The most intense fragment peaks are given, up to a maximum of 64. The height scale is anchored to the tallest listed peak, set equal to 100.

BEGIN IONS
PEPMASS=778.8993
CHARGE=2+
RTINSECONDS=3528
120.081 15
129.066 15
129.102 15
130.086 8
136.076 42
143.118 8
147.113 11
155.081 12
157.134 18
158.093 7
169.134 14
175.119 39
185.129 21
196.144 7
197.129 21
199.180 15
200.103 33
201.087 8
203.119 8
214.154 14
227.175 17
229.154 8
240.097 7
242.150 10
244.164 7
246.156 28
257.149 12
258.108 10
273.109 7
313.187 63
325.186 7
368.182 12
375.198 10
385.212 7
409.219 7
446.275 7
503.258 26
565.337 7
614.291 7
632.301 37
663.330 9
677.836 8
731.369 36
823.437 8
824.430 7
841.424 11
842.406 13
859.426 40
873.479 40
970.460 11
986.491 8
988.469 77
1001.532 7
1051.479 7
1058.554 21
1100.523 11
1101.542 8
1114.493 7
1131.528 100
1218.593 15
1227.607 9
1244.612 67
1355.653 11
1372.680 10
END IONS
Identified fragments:
y1 +R: 175.119
y2 +A: 246.156
y3 +E: 375.198
y4 +Q: 503.258
y5 +E: 632.301
y6 +V: 731.369
y7 +Q: 859.426
y8 +E: 988.469
y9 +E[+14.0157]: 1131.528
y10 +L: 1244.612
y11 +Q: 1372.680
b2 +IA: 185.129
b3 +Q: 313.187
y1-NH3: 158.093
y5-H2O: 614.291
y7-H2O: 841.424
y7-NH3: 842.406
y8-H2O: 970.460
y9-NH3: 1114.493
y11-NH3: 1355.653
y11-H2O²⁺: 677.836
a2: 157.134
internal AQ: 200.103
internal EA: 201.087
internal QL-CO: 214.154
internal LE[+14.0157]-CO: 229.154
internal EQ-H2O: 240.097
internal QL: 242.150
internal LE[+14.0157]: 257.149
internal EQ: 258.108
internal E[+14.0157]E: 273.109
Best hit: IAQLE[+14.0157]EQVEQEAR - 0.90
Molecular formula: C65H109N19O25
Error: -0.1 ppm
Explained intensity: 65%
Bond coverage: 11 of 12
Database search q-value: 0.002
Protein: Myosin-11 (Myh11, O08638)
Observed mass: 1555.784 Da

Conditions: The sample was prepared from Mus musculus. The protease here was trypsin. Recorded with HCD fragmentation (instrument: Q Exactive).